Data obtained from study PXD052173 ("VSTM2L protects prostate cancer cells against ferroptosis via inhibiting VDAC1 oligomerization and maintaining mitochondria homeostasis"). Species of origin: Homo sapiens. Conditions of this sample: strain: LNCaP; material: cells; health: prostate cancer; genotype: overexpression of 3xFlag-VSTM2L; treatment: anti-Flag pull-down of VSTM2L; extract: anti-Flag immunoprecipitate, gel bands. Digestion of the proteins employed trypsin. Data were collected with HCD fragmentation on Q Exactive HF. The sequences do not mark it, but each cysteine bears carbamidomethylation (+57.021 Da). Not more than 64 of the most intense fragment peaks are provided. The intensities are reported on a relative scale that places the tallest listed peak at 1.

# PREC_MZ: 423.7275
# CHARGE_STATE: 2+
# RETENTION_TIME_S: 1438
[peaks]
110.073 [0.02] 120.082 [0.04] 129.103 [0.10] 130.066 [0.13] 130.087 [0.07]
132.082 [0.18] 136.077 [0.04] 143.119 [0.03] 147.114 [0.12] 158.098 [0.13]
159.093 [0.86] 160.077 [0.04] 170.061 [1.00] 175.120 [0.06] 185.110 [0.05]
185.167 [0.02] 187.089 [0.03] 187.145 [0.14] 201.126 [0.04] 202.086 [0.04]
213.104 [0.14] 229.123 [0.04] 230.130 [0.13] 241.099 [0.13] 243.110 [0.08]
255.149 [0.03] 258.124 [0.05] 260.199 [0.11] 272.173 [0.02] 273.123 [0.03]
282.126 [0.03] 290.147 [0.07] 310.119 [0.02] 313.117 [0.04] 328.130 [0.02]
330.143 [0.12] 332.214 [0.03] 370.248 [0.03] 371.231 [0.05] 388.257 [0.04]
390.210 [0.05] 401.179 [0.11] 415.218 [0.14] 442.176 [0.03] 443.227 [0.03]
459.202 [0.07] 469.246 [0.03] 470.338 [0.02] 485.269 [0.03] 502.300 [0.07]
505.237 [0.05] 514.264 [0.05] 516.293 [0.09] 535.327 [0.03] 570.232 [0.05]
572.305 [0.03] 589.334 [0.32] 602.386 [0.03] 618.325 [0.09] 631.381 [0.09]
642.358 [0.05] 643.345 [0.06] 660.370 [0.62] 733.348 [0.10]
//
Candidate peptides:
* WASNQLK (99%)
Mods: none
Bond coverage: 6 of 6
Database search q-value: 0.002
Protein match: V-set and transmembrane domain-containing protein 2-like protein (VSTM2L, Q96N03)
Peak identities: 147.114 -> y1, 260.199 -> y2, 388.257 -> y3, 502.300 -> y4, 589.334 -> y5, 660.370 -> y6, 258.124 -> b2, 459.202 -> b4, 129.103 -> y1-H2O, 130.087 -> y1-NH3, 370.248 -> y3-H2O, 371.231 -> y3-NH3, 485.269 -> y4-NH3, 572.305 -> y5-NH3, 642.358 -> y6-H2O, 643.345 -> y6-NH3, 442.176 -> b4-NH3, 570.232 -> b5-NH3, 230.130 -> a2, 415.218 -> p-NH3++, 243.110 -> internal-NQ, 273.123 -> internal-ASN, 330.143 -> internal-SNQ, 401.179 -> internal-ASNQ, 443.227 -> internal-SNQL, 159.093 -> immonium W